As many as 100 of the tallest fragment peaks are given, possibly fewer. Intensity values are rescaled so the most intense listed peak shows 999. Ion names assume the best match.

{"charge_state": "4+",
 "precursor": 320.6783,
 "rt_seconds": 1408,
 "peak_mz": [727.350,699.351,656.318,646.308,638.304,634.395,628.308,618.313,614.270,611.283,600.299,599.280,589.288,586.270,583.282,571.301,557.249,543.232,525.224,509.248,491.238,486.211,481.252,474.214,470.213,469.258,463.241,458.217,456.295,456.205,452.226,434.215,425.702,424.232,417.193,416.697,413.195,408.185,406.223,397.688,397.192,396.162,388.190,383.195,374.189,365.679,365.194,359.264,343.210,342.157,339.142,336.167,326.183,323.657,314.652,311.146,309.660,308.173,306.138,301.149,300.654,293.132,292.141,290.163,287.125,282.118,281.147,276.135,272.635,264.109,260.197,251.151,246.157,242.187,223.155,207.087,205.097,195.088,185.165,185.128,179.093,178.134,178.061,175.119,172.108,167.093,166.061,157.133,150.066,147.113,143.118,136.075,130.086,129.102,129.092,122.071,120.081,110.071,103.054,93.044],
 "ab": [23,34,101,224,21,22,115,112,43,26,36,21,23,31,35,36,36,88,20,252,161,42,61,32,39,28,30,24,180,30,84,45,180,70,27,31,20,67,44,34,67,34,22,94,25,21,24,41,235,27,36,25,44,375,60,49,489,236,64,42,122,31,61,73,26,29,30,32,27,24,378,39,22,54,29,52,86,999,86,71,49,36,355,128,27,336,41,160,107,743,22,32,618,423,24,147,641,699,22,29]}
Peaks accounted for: 147.113 -> y1; 260.197 -> y2; 359.264 -> y3; 634.395 -> y6; 195.088 -> b2; 308.173 -> b3; 365.194 -> b4; 452.226 -> b5; 509.248 -> b6; 646.308 -> b7; 323.657 -> b7++; 397.192 -> b8++; 425.702 -> b9++; 129.102 -> y1-H2O; 130.086 -> y1-NH3; 242.187 -> y2-H2O; 406.223 -> y8-NH3++; 290.163 -> b3-H2O; 434.215 -> b5-H2O; 491.238 -> b6-H2O; 314.652 -> b7-H2O++; 388.190 -> b8-H2O++; 416.697 -> b9-H2O++; 167.093 -> a2; 424.232 -> a5; 481.252 -> a6; 618.313 -> a7; 205.097 -> FG internal; 223.155 -> HL-CO internal; 251.151 -> HL internal; 264.109 -> SGH-H2O internal; 276.135 -> FGA internal; 282.118 -> SGH internal; 339.142 -> GSGH internal; 342.157 -> GHF internal; 413.195 -> HFGA internal; 110.071 -> H immonium; 120.081 -> F immonium
ID: GHLGSGHFGAVIK (99%)
PTMs: none; Intensity explained: 65%; From protein: non-specific serine/threonine protein kinase (ROP16, A0A125YY08); Protein positions: 380-392; Measured neutral mass: 1278.684 Da; Residues whose order the peaks leave open: G1-H2

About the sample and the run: Taxon: Toxoplasma gondii ME49. Experimental condition: strain: ME49; extract: in-gel tryptic digest. The proteins were cleaved with trypsin. Source instrument: Orbitrap Eclipse.